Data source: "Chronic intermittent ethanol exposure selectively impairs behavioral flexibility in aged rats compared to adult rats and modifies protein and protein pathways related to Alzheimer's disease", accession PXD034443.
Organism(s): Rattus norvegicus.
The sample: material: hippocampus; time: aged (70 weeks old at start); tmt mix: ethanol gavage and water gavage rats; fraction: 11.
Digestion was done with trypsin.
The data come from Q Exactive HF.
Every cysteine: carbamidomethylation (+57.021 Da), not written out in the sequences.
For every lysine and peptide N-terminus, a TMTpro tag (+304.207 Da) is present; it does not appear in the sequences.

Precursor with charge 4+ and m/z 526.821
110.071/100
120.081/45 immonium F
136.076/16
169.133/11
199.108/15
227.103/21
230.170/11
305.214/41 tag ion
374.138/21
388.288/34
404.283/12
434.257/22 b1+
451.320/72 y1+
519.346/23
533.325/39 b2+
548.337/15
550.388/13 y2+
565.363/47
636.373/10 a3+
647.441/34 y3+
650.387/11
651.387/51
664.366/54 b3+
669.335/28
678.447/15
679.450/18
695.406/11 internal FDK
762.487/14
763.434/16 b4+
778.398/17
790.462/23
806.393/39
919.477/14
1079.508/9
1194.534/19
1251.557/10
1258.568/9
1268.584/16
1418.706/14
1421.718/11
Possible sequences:
  EVMVFDKPVK (almost certain)
PTMs: only the fixed ones
Explained intensity: 36%
Bonds covered: 7 of 9
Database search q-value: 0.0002
Stretches of unproven order: F5-K7